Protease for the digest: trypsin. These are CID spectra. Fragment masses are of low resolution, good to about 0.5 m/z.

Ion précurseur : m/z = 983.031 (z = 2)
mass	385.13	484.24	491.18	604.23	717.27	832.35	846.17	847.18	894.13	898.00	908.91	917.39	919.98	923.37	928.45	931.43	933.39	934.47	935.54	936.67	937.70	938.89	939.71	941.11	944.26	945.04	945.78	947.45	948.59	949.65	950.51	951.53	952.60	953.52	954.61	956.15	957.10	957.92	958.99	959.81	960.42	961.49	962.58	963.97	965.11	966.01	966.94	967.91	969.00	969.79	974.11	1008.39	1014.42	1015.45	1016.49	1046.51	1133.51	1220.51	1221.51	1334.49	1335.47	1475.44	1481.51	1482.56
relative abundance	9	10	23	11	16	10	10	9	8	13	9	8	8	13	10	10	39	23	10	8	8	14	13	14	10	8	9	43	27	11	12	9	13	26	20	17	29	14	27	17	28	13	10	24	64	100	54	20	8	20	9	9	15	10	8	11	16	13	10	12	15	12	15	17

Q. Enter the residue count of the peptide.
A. Residue count: 19.

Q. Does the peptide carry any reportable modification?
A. No reportable modification.

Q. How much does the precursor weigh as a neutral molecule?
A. Using (m/z − 1.00728) × 2, the mass is 1964.047 Da.

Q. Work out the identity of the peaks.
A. 947.45 [y18 2+] | 933.39 [y9] | 491.18 [y5] | 934.47 [y9 isotope] | 717.27 [y7 or a7] | 1133.51 [y11] | 1014.42 [b10-H2O] | 898.00 [y17 2+] | 1220.51 [y12] | 1334.49 [y13] | 604.23 [y6] | 1046.51 [y10] | 1221.51 [y12 isotope] | 484.24 [b5] | 832.35 [b8] | 974.11 [prec-H2O 2+] | 385.13 [b4]

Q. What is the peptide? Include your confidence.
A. AVVDVFNSSISELISSVAK (prob. 99%)

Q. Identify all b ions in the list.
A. b4, b5 and b8.

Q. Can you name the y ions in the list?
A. y5, y6, y9, y10, y11, y12, y13, y17 and y18.

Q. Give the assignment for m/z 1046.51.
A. m/z 1046.51 is due to y10, that is, the last 10 residues (ISELISSVAK), charge 1+.

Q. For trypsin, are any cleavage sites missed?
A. No site was missed.